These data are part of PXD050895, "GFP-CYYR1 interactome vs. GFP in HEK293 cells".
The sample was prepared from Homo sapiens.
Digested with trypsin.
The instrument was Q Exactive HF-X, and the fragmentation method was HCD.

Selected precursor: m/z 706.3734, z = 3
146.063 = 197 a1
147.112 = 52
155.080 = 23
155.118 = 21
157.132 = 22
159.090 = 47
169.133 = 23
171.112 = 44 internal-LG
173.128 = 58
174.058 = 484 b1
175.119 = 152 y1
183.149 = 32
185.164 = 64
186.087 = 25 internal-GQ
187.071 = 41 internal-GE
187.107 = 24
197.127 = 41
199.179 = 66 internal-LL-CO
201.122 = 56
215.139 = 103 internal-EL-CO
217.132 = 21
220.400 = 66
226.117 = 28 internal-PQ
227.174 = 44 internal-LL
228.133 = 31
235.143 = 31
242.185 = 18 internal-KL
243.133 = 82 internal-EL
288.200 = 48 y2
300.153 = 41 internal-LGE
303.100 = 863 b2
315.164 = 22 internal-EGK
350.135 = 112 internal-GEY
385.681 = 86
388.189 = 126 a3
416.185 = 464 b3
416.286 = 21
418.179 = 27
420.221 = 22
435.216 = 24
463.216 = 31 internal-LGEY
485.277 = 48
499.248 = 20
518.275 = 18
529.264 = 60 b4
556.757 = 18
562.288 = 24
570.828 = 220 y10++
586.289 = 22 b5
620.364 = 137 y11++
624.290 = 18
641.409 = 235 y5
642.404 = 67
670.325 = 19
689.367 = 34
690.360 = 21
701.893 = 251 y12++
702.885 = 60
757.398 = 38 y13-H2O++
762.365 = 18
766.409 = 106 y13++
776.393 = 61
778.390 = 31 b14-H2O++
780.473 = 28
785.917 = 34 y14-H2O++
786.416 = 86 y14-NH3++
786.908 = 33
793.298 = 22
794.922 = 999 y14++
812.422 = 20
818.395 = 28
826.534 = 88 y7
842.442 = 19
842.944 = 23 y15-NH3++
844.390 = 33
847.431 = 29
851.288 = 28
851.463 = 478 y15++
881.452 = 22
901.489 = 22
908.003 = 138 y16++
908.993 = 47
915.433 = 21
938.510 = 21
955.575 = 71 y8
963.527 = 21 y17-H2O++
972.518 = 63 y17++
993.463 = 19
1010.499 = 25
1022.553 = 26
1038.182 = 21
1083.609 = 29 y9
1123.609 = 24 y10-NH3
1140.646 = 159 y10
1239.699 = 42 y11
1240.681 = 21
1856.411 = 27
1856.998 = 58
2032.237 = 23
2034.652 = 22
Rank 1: [Acetyl]-MELLGEYVGQEGKPQKLR
Confidence: 99%
PTMs: acetylation on the N-terminus | Formula: C93H153N25O29S | Calculated monoisotopic mass: 2116.0987 Da | Precursor error: -0.1 ppm | Bond coverage: 14 of 17 | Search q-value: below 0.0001 | Organism: Homo sapiens | Order not fixed by the main ion series: G12-K13, P14-K16